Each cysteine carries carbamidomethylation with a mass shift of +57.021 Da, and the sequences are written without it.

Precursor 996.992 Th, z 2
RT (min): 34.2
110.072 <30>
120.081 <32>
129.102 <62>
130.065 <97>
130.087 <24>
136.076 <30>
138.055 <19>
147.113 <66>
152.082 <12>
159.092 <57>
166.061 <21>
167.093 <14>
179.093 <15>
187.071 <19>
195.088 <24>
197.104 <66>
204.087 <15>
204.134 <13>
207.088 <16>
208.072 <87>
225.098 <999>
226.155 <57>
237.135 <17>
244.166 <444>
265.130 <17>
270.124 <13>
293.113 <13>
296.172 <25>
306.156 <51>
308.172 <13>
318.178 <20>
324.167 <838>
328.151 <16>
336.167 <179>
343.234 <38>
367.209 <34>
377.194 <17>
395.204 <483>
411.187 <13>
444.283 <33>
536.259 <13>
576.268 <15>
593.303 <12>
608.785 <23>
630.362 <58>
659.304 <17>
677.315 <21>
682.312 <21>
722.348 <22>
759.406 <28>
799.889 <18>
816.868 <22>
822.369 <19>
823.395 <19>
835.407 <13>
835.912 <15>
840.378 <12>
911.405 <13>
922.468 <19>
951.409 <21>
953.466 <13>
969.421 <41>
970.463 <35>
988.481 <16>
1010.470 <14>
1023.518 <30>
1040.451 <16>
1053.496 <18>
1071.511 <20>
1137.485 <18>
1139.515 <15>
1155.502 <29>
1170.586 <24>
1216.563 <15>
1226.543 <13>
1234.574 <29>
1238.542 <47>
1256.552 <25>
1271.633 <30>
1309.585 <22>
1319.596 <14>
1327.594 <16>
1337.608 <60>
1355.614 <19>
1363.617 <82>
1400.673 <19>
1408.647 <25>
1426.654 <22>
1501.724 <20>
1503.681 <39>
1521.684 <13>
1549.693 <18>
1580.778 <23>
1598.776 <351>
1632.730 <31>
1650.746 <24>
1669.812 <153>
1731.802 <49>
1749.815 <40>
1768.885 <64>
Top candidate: SHVAPTETFTYEWTVPK, almost certain
Formula: C93H133N21O28
Matched intensity: 82%
From protein: Ceruloplasmin (CP, P00450)
Neutral mass: 1991.969 Da
Order not fixed by the main ion series: none
Fragment assignments: y1 at 147.113, y2 at 244.166, y3 at 343.234, y4 at 444.283, y5 at 630.362, y6 at 759.406, y7 at 922.468, y8 at 1023.518, y9 at 1170.586, y10 at 1271.633, y11 at 1400.673, y12 at 1501.724, y13 at 1598.776, y13^2 at 799.889, y14 at 1669.812, y14^2 at 835.407, y15 at 1768.885, y16^2 at 953.466, b2 at 225.098, b3 at 324.167, b4 at 395.204, b6 at 593.303, b7 at 722.348, b8 at 823.395, b9 at 970.463, b10 at 1071.511, b10^2 at 536.259, b11 at 1234.574, b12 at 1363.617, b12^2 at 682.312, b13 at 1549.693, b14 at 1650.746, b15 at 1749.815, y1-18 at 129.102, y1-17 at 130.087, y2-18 at 226.155, y13-18 at 1580.778, b2-18 at 207.088, b3-18 at 306.156, b4-18 at 377.194, b10-18 at 1053.496, b11-18 at 1216.563, b11-18^2 at 608.785, b14-18 at 1632.730, b14-18^2 at 816.868, b15-18 at 1731.802, a2 at 197.104, a3 at 296.172, a4 at 367.209, precursor-17^2 at 988.481, int HV at 237.135, int YE at 293.113, int HVA at 308.172, int PTE at 328.151, int PTETF at 576.268, int PTETFT at 677.315, imm H at 110.072, imm F at 120.081, imm Y at 136.076, imm W at 159.092, y14^2 M+1 at 835.912

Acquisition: In terms of species, the sample is from Homo sapiens. Plasma proteomes of obese participants were profiled longitudinally across 8 weeks of low-calorie diet weight loss and one year of weight maintenance, with seven visits per participant measured in quadruplicate. Additional deeply depleted plasma samples from healthy donors were measured to build a peptide library for identification transfer. Experimental condition: material: blood plasma. Fragment ions were generated by HCD.